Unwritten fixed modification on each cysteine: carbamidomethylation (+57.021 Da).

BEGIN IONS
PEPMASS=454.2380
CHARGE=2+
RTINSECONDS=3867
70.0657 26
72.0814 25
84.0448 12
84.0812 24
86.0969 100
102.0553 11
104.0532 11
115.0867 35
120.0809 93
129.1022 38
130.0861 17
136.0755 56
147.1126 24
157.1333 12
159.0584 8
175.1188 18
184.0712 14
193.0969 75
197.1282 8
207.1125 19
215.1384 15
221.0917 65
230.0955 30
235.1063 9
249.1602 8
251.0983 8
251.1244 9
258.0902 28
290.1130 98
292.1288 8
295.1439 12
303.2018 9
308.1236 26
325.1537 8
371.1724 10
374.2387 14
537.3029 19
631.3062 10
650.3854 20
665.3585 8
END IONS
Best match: (+26)-ACLYAGVK
Estimated confidence: good
Alternatives: none in contention
Modified residues: an acetaldehyde adduct on the N-terminus
Precursor error: -2.1 ppm
Precursor neutral mass: 906.461 Da
Peak identities: 147.1126 -> y1+; 303.2018 -> y3+; 374.2387 -> y4+; 537.3029 -> y5+; 650.3854 -> y6+; 258.0902 -> b2+; 371.1724 -> b3+; 129.1022 -> y1-H2O+; 130.0861 -> y1-NH3+; 70.0657 -> a1+; 230.0955 -> a2+; 292.1288 -> internal YAG; 72.0814 -> imm(V); 84.0812 -> imm(K-NH3); 86.0969 -> imm(L/I); 136.0755 -> imm(Y)

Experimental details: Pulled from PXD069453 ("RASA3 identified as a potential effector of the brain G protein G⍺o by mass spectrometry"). The sample is from Mus musculus. Sample details: material: whole brain lysate immunoprecipitate; treatment: control IgG IP; extract: gel plug in-gel tryptic digest. The enzyme used for digestion was trypsin. Acquisition: HCD on Q Exactive Plus.